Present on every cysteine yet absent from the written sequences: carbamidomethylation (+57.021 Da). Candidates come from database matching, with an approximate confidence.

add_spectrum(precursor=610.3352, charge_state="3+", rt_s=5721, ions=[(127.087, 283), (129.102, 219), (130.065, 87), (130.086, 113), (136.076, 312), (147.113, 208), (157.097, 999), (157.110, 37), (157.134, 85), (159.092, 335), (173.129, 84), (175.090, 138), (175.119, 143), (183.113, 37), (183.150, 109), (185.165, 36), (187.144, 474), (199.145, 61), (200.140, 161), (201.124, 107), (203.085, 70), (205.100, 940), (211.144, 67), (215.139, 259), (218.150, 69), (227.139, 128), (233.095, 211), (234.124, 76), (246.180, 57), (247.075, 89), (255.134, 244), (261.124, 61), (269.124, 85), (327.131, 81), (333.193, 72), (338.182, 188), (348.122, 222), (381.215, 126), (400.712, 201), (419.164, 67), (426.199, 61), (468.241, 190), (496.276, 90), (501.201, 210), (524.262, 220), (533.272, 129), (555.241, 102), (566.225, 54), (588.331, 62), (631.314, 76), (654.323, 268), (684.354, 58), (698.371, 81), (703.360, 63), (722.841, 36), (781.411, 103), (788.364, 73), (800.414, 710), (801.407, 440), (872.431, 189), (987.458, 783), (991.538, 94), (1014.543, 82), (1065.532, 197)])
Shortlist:
1. TILASETVTIPDNVEVK	90%
Modified residues: none; Molecular formula: C80H137N19O29; Calculated monoisotopic mass: 1827.9830 Da; Mass error: +0.4 ppm; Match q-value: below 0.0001; Protein match: Large ribosomal subunit protein uL6 (NEMVEDRAFT_v1g242566, A7S3C2); Taxon: Nematostella vectensis; Observed mass: 1827.984 Da; Stretches of unproven order: T1-I2, L3-V8, T9-I10, N13-E15
Ions assigned: 129.102: y1-H2O | 130.086: y1-NH3 | 147.113: y1 | 187.144: a2 | 215.139: b2 | 246.180: y2 | 400.712: y7^2+ | 588.331: y5 | 698.371: b7-H2O | 703.360: y6 | 800.414: y7 | 1014.543: y9

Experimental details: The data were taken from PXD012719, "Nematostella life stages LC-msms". The sample material stems from Nematostella vectensis. The peptides come from proteins digested with trypsin. Instrument used: Q Exactive. Fragmentation used: HCD.